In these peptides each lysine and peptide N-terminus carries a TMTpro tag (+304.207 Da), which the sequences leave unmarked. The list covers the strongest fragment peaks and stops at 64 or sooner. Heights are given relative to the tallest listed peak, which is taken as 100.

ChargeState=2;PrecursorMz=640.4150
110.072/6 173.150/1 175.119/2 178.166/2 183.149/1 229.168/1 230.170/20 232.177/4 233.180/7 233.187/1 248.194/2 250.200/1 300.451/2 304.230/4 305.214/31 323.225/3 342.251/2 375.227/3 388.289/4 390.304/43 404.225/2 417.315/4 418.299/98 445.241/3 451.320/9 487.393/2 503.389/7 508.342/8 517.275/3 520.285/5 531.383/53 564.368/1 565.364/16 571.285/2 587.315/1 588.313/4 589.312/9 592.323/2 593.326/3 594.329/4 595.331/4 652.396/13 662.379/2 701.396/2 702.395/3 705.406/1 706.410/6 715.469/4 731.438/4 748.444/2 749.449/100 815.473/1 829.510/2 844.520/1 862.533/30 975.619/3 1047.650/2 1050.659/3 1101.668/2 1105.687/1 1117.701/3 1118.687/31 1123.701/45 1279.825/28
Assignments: 451.320 -> y1+, 508.342 -> y2+, 565.364 -> y3+, 749.449 -> y5+, 375.227 -> y5++, 862.533 -> y6+, 418.299 -> b1+, 531.383 -> b2+, 715.469 -> b4+, 829.510 -> b6+, 390.304 -> a1+, 503.389 -> a2+, 1279.825 -> p+, 305.214 -> cleaved tag
Rank 1: ILP[+15.9949]AGGK
Probability correct: 25%

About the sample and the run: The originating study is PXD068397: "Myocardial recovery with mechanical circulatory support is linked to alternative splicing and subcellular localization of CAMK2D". The sample was sourced from Homo sapiens. The digestion used trypsin. Spectra were acquired on Q Exactive HF-X. Fragment peaks have been charge-reduced to 1+ wherever their charge could be determined.